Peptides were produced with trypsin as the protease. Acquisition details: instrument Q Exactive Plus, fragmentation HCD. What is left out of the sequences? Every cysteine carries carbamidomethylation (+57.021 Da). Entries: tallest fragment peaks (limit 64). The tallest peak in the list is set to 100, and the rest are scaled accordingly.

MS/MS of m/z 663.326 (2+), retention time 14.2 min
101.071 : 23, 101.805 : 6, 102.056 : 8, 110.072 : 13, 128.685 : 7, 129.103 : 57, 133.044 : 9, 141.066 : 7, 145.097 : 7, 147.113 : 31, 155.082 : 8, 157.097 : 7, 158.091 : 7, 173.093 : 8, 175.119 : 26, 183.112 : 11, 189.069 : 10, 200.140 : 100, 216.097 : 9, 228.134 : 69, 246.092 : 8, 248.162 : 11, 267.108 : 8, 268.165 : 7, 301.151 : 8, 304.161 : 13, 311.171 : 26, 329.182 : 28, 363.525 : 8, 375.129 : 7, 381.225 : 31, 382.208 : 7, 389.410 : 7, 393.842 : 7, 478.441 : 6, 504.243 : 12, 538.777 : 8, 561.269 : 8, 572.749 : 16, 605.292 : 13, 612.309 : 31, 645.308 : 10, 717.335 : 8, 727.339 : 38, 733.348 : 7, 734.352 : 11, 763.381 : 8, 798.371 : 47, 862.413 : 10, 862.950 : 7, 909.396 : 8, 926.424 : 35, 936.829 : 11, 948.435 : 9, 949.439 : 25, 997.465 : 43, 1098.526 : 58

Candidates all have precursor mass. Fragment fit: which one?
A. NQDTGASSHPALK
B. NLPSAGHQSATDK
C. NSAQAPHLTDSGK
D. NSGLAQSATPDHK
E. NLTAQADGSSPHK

E.

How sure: 99%
Assignments: Q immonium = 101.07; H immonium = 110.07; y1-H2O = 129.10; internal-TA-CO = 145.10; y1 = 147.11; internal-TA-H2O = 155.08; internal-TA = 173.09; a2 = 200.14; b2 = 228.13; internal-TAQ = 301.15; b3-H2O = 311.17; b3 = 329.18; y3 = 381.23; b4-H2O = 382.21; y6 = 612.31; y7 = 727.34; y8 = 798.37; y9-NH3 = 909.40; y9 = 926.42; y10 = 997.47; y11 = 1098.53
Looks chimeric with: MGGESQQTAEER (2+, m/z 661.78): y1 = 175.12; b2 = 189.07; b3 = 246.09; y2 = 304.16; y4 = 504.24; y5 = 605.29; y6 = 733.35; y8 = 948.44